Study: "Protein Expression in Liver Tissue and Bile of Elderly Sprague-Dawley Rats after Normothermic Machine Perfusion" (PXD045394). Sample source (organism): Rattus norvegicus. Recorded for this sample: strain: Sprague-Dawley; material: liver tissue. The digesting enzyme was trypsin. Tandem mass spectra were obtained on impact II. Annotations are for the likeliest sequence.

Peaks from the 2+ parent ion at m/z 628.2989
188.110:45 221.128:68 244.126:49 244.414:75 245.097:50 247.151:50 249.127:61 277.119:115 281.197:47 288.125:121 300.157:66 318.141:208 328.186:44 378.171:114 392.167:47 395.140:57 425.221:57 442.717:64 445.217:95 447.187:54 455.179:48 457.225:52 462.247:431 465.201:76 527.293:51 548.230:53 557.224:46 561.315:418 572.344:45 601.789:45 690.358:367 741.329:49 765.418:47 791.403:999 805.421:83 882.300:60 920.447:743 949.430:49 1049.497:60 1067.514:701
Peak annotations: 462.247 [y3] | 561.315 [y4] | 690.358 [y5] | 791.403 [y6] | 920.447 [y7] | 1067.514 [y8] | 465.201 [b4] | 445.217 [y3-NH3] | 1049.497 [y8-H2O] | 447.187 [b4-H2O] | 548.230 [b5-H2O] | 277.119 [int FE]
Candidate: STFETEVWTR
Estimated probability: 0.99
Runners-up: none in contention
Modifications: none
Formula: C56H82N14O19
Calculated monoisotopic mass: 1254.5881 Da
Error: -3.8 ppm
Explained intensity: 70%
Cleavages seen: 6 of 9
Measured neutral mass: 1254.583 Da
Order not fixed by the main ion series: S1-T2, W8-R10